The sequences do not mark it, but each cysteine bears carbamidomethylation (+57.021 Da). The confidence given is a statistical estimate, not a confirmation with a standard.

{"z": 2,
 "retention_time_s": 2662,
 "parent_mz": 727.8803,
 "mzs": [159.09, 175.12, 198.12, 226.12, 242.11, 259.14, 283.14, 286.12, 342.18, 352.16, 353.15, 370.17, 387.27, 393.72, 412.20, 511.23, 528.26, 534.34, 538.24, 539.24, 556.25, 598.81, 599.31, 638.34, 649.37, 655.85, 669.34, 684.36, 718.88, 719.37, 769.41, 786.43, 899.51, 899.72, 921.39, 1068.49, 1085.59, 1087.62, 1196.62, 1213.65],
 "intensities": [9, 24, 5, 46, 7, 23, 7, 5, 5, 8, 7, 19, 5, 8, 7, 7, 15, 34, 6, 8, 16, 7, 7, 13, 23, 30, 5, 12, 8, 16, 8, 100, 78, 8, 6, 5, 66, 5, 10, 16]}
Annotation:
* 175.12 = y1 +R
* 387.27 = y3 +VL
* 534.34 = y4 +F
* 649.37 = y5 +D
* 786.43 = y6 +H
* 393.72 = y6++
* 899.51 = y7 +L
* 1085.59 = y8 +W
* 1213.65 = y9 +Q
* 655.85 = y10++ +P
* 684.36 = y11++ +G
* 242.11 = b3 +SGP
* 370.17 = b4 +Q
* 556.25 = b5 +W
* 669.34 = b6 +L
* 1068.49 = b9 +HDF
* 769.41 = y6-NH3
* 1196.62 = y9-NH3
* 598.81 = y9-NH3++
* 352.16 = b4-H2O
* 353.15 = b4-NH3
* 538.24 = b5-H2O
* 342.18 = a4
* 528.26 = a5
* 718.88 = prec-H2O++
* 719.37 = prec-NH3++
* 198.12 = int(PQ-CO)
* 226.12 = int(PQ)
* 283.14 = int(GPQ)
* 412.20 = int(PQW)
* 159.09 = imm. W
Interpretation: SGPQWLHDFVLR [secure, 99%]
Molecular formula: C68H99N19O17 | Mass error: -0.4 ppm | Explained intensity: 88% | Cleavages seen: 10 of 11 | Protein match: UDP-N-acetylmuramate--L-alanyl-gamma-D-glutamyl-meso-2,6-diaminoheptandioate ligase (mpl, P37773) | Location: 90-101 | Organism: Escherichia coli | Measured neutral mass: 1453.746 Da | Cleavage: one end was not made by the enzyme | Stretches of unproven order: V10-L11

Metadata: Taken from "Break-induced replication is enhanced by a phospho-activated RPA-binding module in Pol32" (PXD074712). The study's record names Escherichia coli and Saccharomyces cerevisiae. Sample details: material: recombinant Trx-Pol32 RBM (aa 248-264) fusion protein expressed in E. coli; treatment: in vitro kinase reaction with TAP-tagged Rim11. Cleavage enzyme: trypsin. Spectra were acquired by HCD fragmentation; the instrument was Orbitrap Exploris 480.